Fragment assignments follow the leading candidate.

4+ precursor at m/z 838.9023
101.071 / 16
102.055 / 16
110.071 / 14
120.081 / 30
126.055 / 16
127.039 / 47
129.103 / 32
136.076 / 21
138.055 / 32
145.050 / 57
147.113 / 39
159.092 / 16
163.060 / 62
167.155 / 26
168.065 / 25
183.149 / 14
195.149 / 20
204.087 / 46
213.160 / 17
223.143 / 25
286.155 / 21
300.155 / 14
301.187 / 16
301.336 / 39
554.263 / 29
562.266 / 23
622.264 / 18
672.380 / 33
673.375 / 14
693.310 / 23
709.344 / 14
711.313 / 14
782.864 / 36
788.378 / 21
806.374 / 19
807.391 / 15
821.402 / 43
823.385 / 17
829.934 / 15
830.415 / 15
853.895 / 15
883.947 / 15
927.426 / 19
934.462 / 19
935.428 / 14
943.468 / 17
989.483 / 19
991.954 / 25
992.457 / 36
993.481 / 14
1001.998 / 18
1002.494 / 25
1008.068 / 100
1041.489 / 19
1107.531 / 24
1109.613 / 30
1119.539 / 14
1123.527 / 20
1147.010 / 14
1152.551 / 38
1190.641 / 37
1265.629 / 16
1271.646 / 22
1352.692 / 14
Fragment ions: 147.113 y1, 709.344 y13^2, 788.378 y15^2, 853.895 y16^2, 927.426 y17^2, 991.954 y18^2, 1041.489 y19^2, 943.468 b8, 129.103 y1-H2O, 101.071 imm(Q), 102.055 imm(E), 110.071 imm(H), 120.081 imm(F), 159.092 imm(W), 992.457 y18^2 iso1
Proposed peptides:
1) SVRLDAWDEAQVEFMASHGNEAARATFESK, 0.90
PTMs: none; Formula: C144H218N42O49S; Calculated monoisotopic mass: 3351.5579 Da; Mass error: +6.6 ppm; Taxon: Mus musculus; Neutral mass: 3351.580 Da

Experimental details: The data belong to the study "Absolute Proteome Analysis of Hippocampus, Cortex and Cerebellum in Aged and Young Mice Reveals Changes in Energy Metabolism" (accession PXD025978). Sample source (organism): Mus musculus. The sample: strain: C57BL/10J; extract: SDS lysate, MED FASP LysC and trypsin digest. The digest was prepared with trypsin. For these measurements the instrument was Q Exactive HF and fragmentation was done by HCD.